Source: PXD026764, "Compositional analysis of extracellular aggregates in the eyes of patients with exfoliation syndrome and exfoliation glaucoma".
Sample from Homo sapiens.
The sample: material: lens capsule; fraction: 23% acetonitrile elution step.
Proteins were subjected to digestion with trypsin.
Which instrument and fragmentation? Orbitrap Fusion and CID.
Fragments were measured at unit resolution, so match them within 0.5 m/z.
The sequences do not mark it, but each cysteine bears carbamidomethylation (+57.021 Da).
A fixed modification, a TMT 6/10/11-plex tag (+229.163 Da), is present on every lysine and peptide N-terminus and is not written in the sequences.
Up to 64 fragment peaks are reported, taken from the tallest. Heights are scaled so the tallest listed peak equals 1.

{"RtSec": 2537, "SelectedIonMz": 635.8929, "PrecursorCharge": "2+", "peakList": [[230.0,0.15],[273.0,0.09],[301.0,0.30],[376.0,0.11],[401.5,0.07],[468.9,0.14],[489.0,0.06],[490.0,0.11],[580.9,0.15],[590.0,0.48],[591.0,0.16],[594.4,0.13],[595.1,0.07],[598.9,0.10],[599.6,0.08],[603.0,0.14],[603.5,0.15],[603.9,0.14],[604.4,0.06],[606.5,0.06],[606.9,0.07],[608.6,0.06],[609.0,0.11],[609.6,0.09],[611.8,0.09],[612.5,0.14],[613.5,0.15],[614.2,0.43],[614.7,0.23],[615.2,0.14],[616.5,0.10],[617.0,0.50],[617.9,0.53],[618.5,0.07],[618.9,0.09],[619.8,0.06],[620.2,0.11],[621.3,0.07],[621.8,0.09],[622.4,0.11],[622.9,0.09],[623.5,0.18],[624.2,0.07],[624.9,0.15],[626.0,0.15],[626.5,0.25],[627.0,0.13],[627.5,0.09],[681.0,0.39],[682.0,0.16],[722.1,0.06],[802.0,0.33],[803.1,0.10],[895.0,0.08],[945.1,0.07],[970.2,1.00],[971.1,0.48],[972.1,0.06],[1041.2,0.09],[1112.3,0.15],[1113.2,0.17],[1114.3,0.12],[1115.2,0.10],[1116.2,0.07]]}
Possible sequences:
1) APAPDTLK - 85%
Mods: only the fixed ones
Elemental formula: C52[13C]8H101N11[15N]2O16
Mass error: +1.1 ppm
Intensity explained: 40%
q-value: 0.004
Protein match: Collagen alpha-4(IV) chain (COL4A4, P53420)
Organism: Homo sapiens
Order taken from the database: P2-A3, P4-D5
Peak assignments: 273.0 (a1), 301.0 (b1), 376.0 (y1), 401.5 (y5^2), 468.9 (b3), 489.0 (y2), 590.0 (y3), 591.0 (y3 13C), 626.5 (precursor-18^2), 681.0 (b5), 682.0 (b5 13C), 802.0 (y5), 803.1 (y5 13C), 895.0 (b7), 970.2 (y7), 971.1 (y7 13C)